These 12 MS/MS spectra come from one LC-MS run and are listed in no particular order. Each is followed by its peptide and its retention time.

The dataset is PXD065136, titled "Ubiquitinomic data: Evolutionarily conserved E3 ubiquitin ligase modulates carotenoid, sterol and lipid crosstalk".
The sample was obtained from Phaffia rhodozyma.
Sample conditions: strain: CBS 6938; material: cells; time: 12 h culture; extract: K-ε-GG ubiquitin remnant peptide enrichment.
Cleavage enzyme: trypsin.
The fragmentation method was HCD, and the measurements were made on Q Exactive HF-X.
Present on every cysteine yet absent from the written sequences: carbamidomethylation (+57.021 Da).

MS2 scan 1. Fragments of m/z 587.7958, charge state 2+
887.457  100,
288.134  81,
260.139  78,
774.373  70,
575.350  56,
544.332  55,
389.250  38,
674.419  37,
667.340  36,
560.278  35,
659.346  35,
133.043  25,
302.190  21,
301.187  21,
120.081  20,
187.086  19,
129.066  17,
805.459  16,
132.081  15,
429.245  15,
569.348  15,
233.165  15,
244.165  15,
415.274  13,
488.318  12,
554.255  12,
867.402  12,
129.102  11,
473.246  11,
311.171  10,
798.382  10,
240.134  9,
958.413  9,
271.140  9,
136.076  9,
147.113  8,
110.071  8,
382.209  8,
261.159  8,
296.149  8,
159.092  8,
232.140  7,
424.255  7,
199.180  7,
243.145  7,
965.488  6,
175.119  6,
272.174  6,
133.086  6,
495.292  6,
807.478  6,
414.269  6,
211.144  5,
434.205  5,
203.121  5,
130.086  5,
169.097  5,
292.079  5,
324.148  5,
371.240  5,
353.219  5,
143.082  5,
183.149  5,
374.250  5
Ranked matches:
1) TWIDVSGSGPR: 99%
Ion assignments:
159.09 → immonium W
175.12 → y1
260.14 → a2
272.17 → y2
288.13 → b2
473.25 → y5
560.28 → y6
659.35 → y7
774.37 → y8
887.46 → y9
Recorded at 58.3 min

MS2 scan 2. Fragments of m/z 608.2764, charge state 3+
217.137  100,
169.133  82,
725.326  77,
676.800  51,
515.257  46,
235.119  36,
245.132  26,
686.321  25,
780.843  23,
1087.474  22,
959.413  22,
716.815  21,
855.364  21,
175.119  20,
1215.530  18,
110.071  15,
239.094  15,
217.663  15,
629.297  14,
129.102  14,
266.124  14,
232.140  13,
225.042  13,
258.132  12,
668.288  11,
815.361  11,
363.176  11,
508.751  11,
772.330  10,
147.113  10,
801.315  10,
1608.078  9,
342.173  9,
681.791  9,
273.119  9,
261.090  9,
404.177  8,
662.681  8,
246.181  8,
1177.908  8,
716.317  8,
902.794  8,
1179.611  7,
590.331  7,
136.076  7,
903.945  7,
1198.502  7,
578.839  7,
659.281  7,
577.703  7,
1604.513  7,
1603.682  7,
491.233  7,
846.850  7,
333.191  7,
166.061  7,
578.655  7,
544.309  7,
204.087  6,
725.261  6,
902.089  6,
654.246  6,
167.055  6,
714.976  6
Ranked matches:
1) IMEPHQQGSEGNPNER: 99%
Ion assignments:
110.07 → immonium H
175.12 → y1
217.14 → a2
235.12 → int(PH)
245.13 → b2
258.13 → y4 2+
261.09 → int(ME)
266.12 → int(HQ)
273.12 → int(QGS)
363.18 → int(PHQ)
491.23 → int(PHQQ)
515.26 → y4
629.30 → y5
668.29 → y12-NH3 2+
676.80 → y12 2+
686.32 → y6
716.32 → y13-H2O 2+
716.82 → y13-NH3 2+
725.33 → y13 2+
780.84 → y14-H2O 2+
815.36 → y7
846.85 → y15-NH3 2+
855.36 → y15 2+
959.41 → y9
1087.47 → y10
1198.50 → y11-NH3
1215.53 → y11
Recorded at 18.8 min

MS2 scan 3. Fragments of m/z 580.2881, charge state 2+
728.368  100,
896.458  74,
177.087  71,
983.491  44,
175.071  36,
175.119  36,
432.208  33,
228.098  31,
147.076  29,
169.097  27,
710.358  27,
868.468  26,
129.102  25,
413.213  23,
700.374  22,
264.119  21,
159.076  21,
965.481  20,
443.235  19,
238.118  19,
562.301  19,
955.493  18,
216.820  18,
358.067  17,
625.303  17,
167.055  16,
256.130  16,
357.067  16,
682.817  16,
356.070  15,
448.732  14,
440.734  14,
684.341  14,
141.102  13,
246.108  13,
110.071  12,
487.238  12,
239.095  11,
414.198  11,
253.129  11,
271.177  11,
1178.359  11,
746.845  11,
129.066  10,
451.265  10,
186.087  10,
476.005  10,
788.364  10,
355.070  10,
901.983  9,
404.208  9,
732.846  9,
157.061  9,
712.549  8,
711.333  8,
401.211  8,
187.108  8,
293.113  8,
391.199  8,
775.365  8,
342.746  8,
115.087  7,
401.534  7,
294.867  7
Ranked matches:
1) ANTRPSTPASSA: 99%
Ion assignments:
141.10 → int(PA-CO)
147.08 → int(SS-CO)
157.06 → int(SS-H2O)
159.08 → y2-H2O
169.10 → int(PA)
175.07 → int(SS)
177.09 → y2
186.09 → b2
238.12 → int(PAS-H2O)
246.11 → y3-H2O
256.13 → int(PAS)
264.12 → y3
404.21 → b8-H2O 2+
413.21 → b8 2+
414.20 → y5-H2O
432.21 → y5
443.24 → b4
448.73 → b9 2+
700.37 → a7
710.36 → b7-H2O
728.37 → b7
868.47 → a9
896.46 → b9
955.49 → a10
965.48 → b10-H2O
983.49 → b10
Recorded at 12.2 min

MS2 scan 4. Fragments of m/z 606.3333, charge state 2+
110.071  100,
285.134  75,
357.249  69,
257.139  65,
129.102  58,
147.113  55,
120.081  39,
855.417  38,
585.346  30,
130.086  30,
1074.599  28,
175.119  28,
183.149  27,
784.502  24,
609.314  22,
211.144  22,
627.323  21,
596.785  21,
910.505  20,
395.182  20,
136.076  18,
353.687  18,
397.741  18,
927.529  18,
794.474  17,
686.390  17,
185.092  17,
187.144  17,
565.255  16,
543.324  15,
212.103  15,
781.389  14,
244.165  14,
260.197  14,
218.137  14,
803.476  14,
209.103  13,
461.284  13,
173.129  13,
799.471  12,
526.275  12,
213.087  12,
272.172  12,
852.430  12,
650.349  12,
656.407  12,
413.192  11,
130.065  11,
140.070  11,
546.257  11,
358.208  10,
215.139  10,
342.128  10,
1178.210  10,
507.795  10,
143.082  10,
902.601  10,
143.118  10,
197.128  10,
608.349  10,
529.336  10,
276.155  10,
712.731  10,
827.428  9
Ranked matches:
1) HFQITPMPLK: 99%
Ion assignments:
110.07 → immonium H
120.08 → immonium F
129.10 → y1-H2O
130.09 → y1-NH3
147.11 → y1
183.15 → int(PL-CO)
187.14 → int(IT-CO)
197.13 → int(IT-H2O)
211.14 → int(PL)
215.14 → int(IT)
257.14 → a2
260.20 → y2
285.13 → b2
353.69 → b6-H2O 2+
357.25 → y3
395.18 → b3-H2O
413.19 → b3
526.28 → b4
585.35 → y5
609.31 → b5-H2O
627.32 → b5
686.39 → y6
799.47 → y7
855.42 → b7
910.51 → y8-NH3
927.53 → y8
1074.60 → y9
Recorded at 64.7 min

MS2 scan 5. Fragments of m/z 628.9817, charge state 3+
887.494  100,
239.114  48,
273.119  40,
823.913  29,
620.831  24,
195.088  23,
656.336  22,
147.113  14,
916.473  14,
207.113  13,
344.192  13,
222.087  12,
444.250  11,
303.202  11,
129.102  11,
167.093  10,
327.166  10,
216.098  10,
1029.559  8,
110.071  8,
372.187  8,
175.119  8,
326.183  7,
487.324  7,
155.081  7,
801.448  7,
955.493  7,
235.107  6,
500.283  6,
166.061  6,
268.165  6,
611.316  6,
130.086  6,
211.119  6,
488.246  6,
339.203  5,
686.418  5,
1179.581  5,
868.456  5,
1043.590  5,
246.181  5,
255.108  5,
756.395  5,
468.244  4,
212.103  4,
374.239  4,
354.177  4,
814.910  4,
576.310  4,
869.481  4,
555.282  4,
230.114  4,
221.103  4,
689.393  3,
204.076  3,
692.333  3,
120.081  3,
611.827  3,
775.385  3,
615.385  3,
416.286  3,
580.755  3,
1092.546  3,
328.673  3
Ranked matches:
1) THPGIAESHSSMYLAGVK: 99%
Ion assignments:
110.07 → immonium H
129.10 → y1-H2O
130.09 → y1-NH3
147.11 → y1
211.12 → a2
221.10 → b2-H2O
239.11 → b2
246.18 → y2
268.17 → int(PGI)
303.20 → y3
339.20 → int(PGIA)
374.24 → y4
468.24 → int(PGIAE)
487.32 → y5
775.39 → y15 2+
814.91 → y16-H2O 2+
823.91 → y16 2+
868.46 → y8
955.49 → y9
1092.55 → y10
1179.58 → y11
Probably co-isolated: TNGVPTLTSVNR, 2+, precursor 629.84. Ions: y1 175.12, b2 216.10, b3 273.12, b4 372.19, y5 576.31, y6 689.39, y8 887.49, y10 1043.59
Recorded at 48.4 min

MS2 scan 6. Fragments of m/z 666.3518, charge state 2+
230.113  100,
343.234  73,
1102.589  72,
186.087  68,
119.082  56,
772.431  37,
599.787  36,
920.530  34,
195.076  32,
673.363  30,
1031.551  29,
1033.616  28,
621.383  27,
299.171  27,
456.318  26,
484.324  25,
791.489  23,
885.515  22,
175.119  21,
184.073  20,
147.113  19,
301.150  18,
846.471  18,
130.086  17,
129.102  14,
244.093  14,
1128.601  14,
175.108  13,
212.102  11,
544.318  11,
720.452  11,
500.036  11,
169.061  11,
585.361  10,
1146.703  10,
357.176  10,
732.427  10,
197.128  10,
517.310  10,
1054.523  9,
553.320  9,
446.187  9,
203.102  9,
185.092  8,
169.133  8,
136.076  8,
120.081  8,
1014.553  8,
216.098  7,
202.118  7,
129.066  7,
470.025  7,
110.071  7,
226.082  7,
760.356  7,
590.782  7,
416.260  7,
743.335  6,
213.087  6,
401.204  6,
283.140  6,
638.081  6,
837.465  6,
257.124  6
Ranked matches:
1) TQAGQNFELPVK: 99%
Ion assignments:
120.08 → immonium F
129.10 → y1-H2O
130.09 → y1-NH3
147.11 → y1
202.12 → a2
212.10 → b2-H2O
213.09 → b2-NH3
230.11 → b2
257.12 → int(QAG)
283.14 → b3-H2O
301.15 → b3
343.23 → y3
456.32 → y4
585.36 → y5
732.43 → y6
846.47 → y7
1031.55 → y9
1102.59 → y10
Probably co-isolated: GQILEAVHPVIR, 2+, precursor 666.39. Ions: y1 175.12, b2 186.09, b3 299.17, y4 484.32, y5 621.38, y6 720.45, y7 791.49, y8 920.53, y9 1033.62, y10 1146.70
Recorded at 61.3 min

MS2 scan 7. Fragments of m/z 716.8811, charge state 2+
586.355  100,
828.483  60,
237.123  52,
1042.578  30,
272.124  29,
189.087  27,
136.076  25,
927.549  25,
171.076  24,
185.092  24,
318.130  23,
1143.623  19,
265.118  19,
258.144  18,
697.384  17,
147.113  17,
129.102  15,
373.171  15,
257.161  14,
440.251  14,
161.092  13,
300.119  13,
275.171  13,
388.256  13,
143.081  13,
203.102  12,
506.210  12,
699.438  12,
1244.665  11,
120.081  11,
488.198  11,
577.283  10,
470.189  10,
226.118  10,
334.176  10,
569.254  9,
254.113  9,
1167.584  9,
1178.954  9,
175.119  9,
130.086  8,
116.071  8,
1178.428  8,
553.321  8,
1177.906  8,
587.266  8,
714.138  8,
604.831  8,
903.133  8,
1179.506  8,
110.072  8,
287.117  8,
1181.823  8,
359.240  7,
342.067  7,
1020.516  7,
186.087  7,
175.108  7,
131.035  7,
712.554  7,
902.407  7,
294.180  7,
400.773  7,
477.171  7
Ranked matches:
1) STTTDVLEPTIQK: 99%
Ion assignments:
129.10 → y1-H2O
130.09 → y1-NH3
147.11 → y1
161.09 → a2
171.08 → b2-H2O
175.11 → int(TT-CO)
185.09 → int(TT-H2O)
189.09 → b2
203.10 → int(TT)
257.16 → y2-H2O
258.14 → y2-NH3
272.12 → b3-H2O
275.17 → y2
300.12 → int(TTD-H2O)
318.13 → int(TTD)
373.17 → b4-H2O
388.26 → y3
440.25 → int(PTIQ)
488.20 → b5-H2O
506.21 → b5
586.36 → y5
587.27 → b6-H2O
697.38 → y6-H2O
828.48 → y7
927.55 → y8
1042.58 → y9
1143.62 → y10
1244.67 → y11
Recorded at 52.3 min

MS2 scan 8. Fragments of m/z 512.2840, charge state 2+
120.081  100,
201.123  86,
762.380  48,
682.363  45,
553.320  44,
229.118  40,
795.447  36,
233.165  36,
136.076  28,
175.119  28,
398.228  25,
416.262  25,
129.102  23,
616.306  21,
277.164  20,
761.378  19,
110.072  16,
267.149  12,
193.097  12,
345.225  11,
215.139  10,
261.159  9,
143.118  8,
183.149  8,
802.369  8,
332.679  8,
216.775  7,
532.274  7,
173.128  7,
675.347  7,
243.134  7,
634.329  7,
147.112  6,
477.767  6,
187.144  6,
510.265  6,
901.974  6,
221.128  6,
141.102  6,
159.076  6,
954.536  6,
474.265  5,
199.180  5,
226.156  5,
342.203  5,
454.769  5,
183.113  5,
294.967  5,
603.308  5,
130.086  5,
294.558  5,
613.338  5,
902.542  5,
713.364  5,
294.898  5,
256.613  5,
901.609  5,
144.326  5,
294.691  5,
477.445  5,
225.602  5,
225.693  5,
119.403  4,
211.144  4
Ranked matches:
1) DILEHAGIR: 99%
Ion assignments:
110.07 → immonium H
175.12 → y1
201.12 → a2
215.14 → int(LE-CO)
229.12 → b2
243.13 → int(LE)
277.16 → y5 2+
332.68 → y6-H2O 2+
342.20 → b3
345.23 → y3
398.23 → y7 2+
416.26 → y4
454.77 → y8 2+
553.32 → y5
682.36 → y6
795.45 → y7
Recorded at 46.2 min

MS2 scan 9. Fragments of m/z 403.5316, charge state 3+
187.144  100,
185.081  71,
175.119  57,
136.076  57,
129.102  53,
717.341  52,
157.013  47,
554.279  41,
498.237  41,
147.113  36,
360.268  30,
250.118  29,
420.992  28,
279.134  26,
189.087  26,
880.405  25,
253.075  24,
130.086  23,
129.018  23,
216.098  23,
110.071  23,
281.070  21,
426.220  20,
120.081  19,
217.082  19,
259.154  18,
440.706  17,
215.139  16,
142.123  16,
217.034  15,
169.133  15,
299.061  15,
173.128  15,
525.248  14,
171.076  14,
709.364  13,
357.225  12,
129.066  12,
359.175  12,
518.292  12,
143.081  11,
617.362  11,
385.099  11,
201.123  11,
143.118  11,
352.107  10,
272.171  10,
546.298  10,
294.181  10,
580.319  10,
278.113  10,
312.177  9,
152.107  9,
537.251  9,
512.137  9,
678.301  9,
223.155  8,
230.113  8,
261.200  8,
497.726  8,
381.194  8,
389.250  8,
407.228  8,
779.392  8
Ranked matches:
1) LTNYYQNHR: 99%
Ion assignments:
110.07 → immonium H
136.08 → immonium Y
175.12 → y1
187.14 → a2
215.14 → b2
312.18 → y2
359.18 → y5 2+
426.22 → y3
440.71 → y6 2+
497.73 → y7 2+
537.25 → y4-NH3
554.28 → y4
717.34 → y5
880.41 → y6
Recorded at 21.1 min

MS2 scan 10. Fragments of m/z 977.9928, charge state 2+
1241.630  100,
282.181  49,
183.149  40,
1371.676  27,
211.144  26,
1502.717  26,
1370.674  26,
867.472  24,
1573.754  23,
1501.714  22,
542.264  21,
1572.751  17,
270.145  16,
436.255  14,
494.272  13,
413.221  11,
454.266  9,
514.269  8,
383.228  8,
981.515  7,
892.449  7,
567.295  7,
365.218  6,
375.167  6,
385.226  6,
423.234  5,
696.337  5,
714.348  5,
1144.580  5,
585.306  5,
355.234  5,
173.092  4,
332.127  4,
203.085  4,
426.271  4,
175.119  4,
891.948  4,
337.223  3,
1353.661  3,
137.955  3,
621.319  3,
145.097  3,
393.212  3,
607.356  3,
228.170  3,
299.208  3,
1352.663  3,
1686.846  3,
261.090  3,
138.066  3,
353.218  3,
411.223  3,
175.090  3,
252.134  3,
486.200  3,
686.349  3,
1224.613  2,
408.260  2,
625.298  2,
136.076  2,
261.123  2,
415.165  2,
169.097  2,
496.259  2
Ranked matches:
1) TAPIAMEPYNPYIATFR: 99%
Ion assignments:
136.08 → immonium Y
145.10 → a2
169.10 → int(AP)
173.09 → b2
175.09 → int(AM-CO)
175.12 → y1
183.15 → int(PI-CO)
203.09 → int(AM)
211.14 → int(PI)
252.13 → b3-H2O
261.09 → int(ME)
261.12 → int(PY)
270.15 → b3
282.18 → int(API)
332.13 → int(AME)
353.22 → int(APIA)
355.23 → a4
365.22 → b4-H2O
375.17 → int(PYN)
383.23 → b4
413.22 → int(PIAM)
423.23 → y3
426.27 → a5
436.26 → b5-H2O
454.27 → b5
494.27 → y4
542.26 → int(PIAME)
567.30 → b6-H2O
585.31 → b6
607.36 → y5
621.32 → y10 2+
686.35 → a7
696.34 → b7-H2O
714.35 → b7
867.47 → y7
891.95 → y15 2+
892.45 → y15 2+ 13C
981.52 → y8
1144.58 → y9
1224.61 → y10-NH3
1241.63 → y10
1352.66 → y11-H2O
1353.66 → y11-H2O 13C
1370.67 → y11
1371.68 → y11 13C
1501.71 → y12
1502.72 → y12 13C
1572.75 → y13
1573.75 → y13 13C
Recorded at 86.3 min

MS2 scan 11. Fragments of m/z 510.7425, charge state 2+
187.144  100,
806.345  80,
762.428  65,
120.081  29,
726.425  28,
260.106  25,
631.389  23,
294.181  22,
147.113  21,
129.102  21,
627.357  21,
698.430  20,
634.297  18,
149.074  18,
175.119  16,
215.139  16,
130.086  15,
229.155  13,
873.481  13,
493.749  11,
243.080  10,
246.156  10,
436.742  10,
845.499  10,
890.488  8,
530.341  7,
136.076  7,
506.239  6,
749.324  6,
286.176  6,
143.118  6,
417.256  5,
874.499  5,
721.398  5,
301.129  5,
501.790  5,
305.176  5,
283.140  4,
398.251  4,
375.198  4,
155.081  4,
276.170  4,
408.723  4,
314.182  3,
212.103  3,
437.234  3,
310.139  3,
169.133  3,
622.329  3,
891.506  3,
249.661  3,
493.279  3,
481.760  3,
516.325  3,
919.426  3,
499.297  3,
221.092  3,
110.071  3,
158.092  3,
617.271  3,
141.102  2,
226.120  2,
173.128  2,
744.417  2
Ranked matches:
1) TLGDQMEAR: 99%
Ion assignments:
158.09 → y1-NH3
175.12 → y1
187.14 → a2
215.14 → b2
246.16 → y2
375.20 → y3
506.24 → y4
617.27 → y5-NH3
634.30 → y5
749.32 → y6
806.35 → y7
919.43 → y8
Probably co-isolated: RLQTQVFK, 2+, precursor 510.30. Ions: y1 147.11, y2 294.18, b3 398.25, b4 499.30, b5 627.36, b6 726.43
Recorded at 27.6 min

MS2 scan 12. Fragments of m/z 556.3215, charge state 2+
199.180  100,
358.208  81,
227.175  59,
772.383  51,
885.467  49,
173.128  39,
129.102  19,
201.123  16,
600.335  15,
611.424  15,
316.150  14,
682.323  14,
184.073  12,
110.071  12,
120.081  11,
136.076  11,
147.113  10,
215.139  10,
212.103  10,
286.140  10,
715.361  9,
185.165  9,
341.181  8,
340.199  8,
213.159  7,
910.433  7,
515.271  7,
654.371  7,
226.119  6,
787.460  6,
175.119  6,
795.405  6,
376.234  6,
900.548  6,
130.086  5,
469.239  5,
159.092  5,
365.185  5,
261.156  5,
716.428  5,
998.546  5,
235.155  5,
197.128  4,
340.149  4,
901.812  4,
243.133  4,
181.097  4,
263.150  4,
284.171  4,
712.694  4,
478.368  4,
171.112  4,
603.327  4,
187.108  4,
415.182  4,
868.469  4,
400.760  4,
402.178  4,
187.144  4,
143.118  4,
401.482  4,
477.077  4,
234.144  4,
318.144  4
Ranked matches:
1) LLIGDLEPNK: 99%
Ion assignments:
129.10 → y1-H2O
130.09 → y1-NH3
143.12 → int(IG-CO)
147.11 → y1
171.11 → int(IG)
199.18 → a2
212.10 → int(PN)
215.14 → int(LE-CO)
227.18 → b2
243.13 → int(LE)
261.16 → y2
286.14 → int(IGD)
340.20 → y3-H2O
341.18 → y3-NH3
358.21 → y3
415.18 → int(GDLE)
469.24 → y4-H2O
600.34 → y5
715.36 → y6
772.38 → y7
885.47 → y8
998.55 → y9
Recorded at 71.6 min